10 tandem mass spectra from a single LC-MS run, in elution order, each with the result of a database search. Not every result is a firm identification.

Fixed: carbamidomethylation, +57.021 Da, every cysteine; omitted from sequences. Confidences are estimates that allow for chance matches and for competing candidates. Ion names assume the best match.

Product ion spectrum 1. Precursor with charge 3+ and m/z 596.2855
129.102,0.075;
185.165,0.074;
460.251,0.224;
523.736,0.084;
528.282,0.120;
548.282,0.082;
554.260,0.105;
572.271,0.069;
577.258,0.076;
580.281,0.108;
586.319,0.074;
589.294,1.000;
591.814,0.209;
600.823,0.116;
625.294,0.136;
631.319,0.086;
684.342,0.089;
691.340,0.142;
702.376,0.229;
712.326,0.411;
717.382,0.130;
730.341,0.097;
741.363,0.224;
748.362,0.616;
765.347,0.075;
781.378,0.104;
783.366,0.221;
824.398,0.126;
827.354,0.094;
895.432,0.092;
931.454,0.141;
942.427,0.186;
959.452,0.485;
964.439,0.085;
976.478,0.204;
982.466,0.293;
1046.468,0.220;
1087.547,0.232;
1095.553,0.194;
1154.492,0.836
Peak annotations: 460.251 -> y4+, 684.342 -> y6+, 741.363 -> y7+, 1046.468 -> y10+, 523.736 -> y10++, 580.281 -> y11++, 712.326 -> b14++, 824.398 -> y8-CH4SO+, 895.432 -> y9-CH4SO+, 982.466 -> y10-CH4SO+, 1095.553 -> y11-CH4SO+, 548.282 -> y11-CH4SO++
Candidate peptides:
1. GPNCVVLSAM(+15.99)GSHPTSR at M+1: 0.85
2. anything else: 0.15

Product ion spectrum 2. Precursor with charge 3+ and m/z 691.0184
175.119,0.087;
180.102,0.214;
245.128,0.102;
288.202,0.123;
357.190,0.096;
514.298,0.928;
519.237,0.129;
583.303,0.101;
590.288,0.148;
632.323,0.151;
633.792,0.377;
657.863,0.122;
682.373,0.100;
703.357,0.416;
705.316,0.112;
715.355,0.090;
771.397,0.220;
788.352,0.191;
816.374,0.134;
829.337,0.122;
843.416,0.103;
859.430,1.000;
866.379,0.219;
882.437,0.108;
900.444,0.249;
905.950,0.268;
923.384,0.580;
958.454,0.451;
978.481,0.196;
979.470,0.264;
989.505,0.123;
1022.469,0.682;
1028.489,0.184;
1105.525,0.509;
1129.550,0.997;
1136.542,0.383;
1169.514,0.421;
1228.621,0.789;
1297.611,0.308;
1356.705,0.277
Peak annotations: no ion series assigned
Candidate peptides: not identified

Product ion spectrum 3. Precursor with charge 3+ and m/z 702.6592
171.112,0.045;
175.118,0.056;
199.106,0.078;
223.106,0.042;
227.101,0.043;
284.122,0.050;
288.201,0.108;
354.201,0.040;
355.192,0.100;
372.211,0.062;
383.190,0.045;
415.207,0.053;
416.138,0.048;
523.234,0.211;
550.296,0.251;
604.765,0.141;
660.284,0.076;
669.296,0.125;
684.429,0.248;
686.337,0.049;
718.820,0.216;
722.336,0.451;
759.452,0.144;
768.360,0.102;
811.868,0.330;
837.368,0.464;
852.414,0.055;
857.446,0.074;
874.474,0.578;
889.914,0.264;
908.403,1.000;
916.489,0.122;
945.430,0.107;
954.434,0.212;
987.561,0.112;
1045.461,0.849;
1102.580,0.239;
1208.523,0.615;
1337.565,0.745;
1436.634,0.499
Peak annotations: no ion series assigned
Candidate peptides: no confident match

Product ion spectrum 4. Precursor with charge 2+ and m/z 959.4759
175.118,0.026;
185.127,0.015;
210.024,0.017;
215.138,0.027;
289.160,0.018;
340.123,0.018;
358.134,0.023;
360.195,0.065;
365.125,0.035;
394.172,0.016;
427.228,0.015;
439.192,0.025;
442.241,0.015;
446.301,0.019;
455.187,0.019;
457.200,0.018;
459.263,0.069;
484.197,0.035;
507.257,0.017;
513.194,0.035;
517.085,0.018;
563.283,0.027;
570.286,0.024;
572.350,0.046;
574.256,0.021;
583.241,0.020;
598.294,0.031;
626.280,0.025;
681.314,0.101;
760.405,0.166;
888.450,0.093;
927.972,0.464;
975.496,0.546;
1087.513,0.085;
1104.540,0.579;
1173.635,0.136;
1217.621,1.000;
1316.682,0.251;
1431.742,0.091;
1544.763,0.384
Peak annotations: 175.118 -> y1+, 289.160 -> y2+, 360.195 -> y3+, 459.263 -> y4+, 572.350 -> y5+, 760.405 -> y7+, 975.496 -> y9+, 1104.540 -> y10+, 1217.621 -> y11+, 1316.682 -> y12+, 1544.763 -> y15+, 442.241 -> y4-NH3+, 1087.513 -> y10-NH3+, 681.314 -> b7-H2O+, 215.138 -> a2+, 358.134 -> int. EGGN
Candidate peptides:
1. EIEGGNVLESQGMLVANR at M+2: 0.99

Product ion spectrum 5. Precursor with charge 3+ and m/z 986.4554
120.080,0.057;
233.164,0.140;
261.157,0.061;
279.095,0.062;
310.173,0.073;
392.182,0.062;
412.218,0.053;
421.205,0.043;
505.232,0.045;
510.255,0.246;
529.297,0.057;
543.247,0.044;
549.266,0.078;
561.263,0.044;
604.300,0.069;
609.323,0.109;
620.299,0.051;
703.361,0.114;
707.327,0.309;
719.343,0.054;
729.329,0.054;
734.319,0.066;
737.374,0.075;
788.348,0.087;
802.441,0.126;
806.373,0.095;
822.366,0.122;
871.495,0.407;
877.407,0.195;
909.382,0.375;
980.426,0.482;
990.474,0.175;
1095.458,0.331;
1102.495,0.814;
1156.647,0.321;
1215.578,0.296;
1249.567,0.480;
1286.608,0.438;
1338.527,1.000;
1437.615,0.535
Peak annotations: 310.173 -> y2+, 510.255 -> y4+, 609.323 -> y5+, 737.374 -> y6+, 1102.495 -> y9+, 1215.578 -> y10+, 1286.608 -> y11+, 261.157 -> b2+, 421.205 -> y3-H2O+, 233.164 -> a2+, 120.080 -> imm F
Candidate peptides:
1. IFTNEDYESHQFSAAIDSYQVAEYK at M+2: 0.80
2. IFTN(+0.98)EDYESHQFSAAIDSYQVAEYK at M+1: 0.05
3. anything else: 0.15
The extra dalton could be deamidation or an isotope peak.

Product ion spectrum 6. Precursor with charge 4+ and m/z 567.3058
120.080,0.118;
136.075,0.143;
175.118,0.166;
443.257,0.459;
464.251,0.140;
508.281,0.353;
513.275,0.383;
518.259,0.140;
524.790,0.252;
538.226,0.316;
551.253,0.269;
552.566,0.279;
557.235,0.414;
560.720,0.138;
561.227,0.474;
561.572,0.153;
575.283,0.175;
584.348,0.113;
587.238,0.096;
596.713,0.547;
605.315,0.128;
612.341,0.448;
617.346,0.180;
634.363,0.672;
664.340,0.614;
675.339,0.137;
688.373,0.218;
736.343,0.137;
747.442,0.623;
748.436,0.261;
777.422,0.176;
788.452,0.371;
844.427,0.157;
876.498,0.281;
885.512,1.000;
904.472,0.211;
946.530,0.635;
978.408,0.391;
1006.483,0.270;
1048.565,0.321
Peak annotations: 175.118 -> y1+, 788.452 -> y7+, 885.512 -> y8+, 443.257 -> y8++, 1048.565 -> y9+, 524.790 -> y9++, 688.373 -> y12++, 551.253 -> b5+, 664.340 -> b6+, 777.422 -> b7+, 1006.483 -> b9+, 904.472 -> b16++, 136.075 -> imm Y
Candidate peptides:
1. AVHENILNDLVYPSEIVGKR: 0.99

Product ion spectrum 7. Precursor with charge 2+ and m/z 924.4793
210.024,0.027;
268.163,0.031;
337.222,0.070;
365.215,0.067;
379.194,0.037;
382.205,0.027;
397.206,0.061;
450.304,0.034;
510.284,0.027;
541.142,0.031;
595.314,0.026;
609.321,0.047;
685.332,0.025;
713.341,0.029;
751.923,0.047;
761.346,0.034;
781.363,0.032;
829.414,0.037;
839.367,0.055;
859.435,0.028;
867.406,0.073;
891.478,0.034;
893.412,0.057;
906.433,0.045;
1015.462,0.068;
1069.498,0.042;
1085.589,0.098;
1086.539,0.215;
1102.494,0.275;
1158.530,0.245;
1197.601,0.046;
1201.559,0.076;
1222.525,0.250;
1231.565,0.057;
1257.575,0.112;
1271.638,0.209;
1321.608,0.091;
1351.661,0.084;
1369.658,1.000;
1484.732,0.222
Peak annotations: 609.321 -> y5+, 781.363 -> y7+, 1015.462 -> y9+, 1102.494 -> y10+, 1201.559 -> y11+, 1369.658 -> y13+, 685.332 -> y13++, 268.163 -> b3+, 365.215 -> b4+, 1351.661 -> y13-H2O+, 337.222 -> a4+
Candidate peptides:
1. LPGPIPAVSFSGDYEGLK at M+1: 0.90

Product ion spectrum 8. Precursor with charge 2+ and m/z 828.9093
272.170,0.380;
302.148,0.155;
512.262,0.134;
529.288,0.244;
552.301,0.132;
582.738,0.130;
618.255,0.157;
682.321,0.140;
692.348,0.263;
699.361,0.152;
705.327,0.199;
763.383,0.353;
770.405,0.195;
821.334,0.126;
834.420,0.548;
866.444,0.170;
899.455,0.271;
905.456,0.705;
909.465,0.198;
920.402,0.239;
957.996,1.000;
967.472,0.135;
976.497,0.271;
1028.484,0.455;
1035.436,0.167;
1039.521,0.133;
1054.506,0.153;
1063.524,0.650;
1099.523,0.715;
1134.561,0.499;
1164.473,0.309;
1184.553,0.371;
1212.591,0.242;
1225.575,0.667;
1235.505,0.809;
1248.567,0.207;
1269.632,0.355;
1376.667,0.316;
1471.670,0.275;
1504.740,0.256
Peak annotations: 552.301 -> y4+, 699.361 -> y5+, 770.405 -> y6+, 899.455 -> y7+, 1028.484 -> y8+, 1099.523 -> y9+, 1212.591 -> y10+, 1269.632 -> y11+, 1471.670 -> y13+
Candidate peptides:
1. ALDSGLAEEAFEIYK at M+1: 0.99

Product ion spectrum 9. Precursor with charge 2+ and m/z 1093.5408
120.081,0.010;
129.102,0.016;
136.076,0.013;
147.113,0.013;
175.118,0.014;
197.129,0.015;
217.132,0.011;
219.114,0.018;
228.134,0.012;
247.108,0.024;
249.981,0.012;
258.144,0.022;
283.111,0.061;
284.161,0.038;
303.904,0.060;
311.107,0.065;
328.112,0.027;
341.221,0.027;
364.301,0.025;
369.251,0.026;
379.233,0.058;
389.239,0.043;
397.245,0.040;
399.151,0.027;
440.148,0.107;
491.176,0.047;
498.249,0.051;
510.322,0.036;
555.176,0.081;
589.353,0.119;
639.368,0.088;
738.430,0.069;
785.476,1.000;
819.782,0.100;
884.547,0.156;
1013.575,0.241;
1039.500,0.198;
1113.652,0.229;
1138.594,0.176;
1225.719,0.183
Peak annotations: 147.113 -> y1+, 389.239 -> y3+, 589.353 -> y5+, 785.476 -> y7+, 884.547 -> y8+, 1013.575 -> y9+, 311.107 -> b2+, 440.148 -> b3+, 555.176 -> b4+, 129.102 -> y1-H2O+, 258.144 -> y2-H2O+, 247.108 -> b2-CH4SO+, 491.176 -> b4-CH4SO+, 283.111 -> a2+, 197.129 -> int. VP, 284.161 -> int. PVS, 397.245 -> int. PVSI, 639.368 -> int. PVSIIE, 136.076 -> imm Y
Candidate peptides:
1. M(+15.99)YEDTESSLVEVPVSIIEK at M+2: 0.99

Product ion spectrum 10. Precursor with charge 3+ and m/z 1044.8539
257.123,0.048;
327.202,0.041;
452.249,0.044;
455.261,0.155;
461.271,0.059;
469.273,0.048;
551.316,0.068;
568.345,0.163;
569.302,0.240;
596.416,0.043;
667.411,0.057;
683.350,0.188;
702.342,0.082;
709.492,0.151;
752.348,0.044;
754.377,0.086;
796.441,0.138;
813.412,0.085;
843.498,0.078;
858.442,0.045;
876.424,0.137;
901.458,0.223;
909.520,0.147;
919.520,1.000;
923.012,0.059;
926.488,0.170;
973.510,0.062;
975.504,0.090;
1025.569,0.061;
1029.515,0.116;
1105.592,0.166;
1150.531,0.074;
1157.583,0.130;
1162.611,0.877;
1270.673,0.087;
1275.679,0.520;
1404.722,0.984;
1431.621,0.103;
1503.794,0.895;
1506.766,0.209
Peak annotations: 569.302 -> y5+, 683.350 -> y6+, 754.377 -> y7+, 901.458 -> y8+, 1029.515 -> y9+, 1157.583 -> y10+, 1270.673 -> y11+, 813.412 -> b8+, 926.488 -> b9+, 1025.569 -> b10+
Candidate peptides:
1. GAVQKAEELVASTPDAYMLQQFANPNNPK at M+1: 0.90

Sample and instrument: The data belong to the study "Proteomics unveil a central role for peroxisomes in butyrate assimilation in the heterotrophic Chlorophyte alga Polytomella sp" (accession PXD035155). Taxon: Polytomella sp. SAG 198.80. Recorded for this sample: strain: SAG 198.80; material: cells; medium: HAP medium with acetate (1 gC/L); time: exponential growth phase. Proteolysis: trypsin. The instrument in this experiment was Q Exactive HF.